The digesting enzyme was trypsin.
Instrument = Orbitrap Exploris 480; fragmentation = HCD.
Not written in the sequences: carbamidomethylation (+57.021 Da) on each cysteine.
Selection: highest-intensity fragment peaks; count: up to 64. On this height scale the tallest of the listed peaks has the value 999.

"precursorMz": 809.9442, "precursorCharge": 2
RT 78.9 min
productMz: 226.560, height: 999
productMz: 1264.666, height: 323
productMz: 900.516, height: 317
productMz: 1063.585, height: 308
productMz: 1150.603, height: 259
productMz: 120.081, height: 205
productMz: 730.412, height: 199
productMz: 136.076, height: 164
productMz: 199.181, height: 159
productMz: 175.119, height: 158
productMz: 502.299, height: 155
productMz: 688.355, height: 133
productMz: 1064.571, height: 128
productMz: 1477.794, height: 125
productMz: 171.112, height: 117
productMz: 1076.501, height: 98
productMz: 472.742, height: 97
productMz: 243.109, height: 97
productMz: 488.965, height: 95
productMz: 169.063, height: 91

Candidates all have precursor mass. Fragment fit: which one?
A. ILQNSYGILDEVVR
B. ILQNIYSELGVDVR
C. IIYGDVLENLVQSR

(A)

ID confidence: very strong, 99%
Fragment annotation: y1 175.12; y4 502.30; y6 730.41; y8 900.52; y9 1063.59; y10 1150.60; y11 1264.67; y12-NH3++ 688.36; a2 199.18; internal GI 171.11; internal QN 243.11; imm. Y 136.08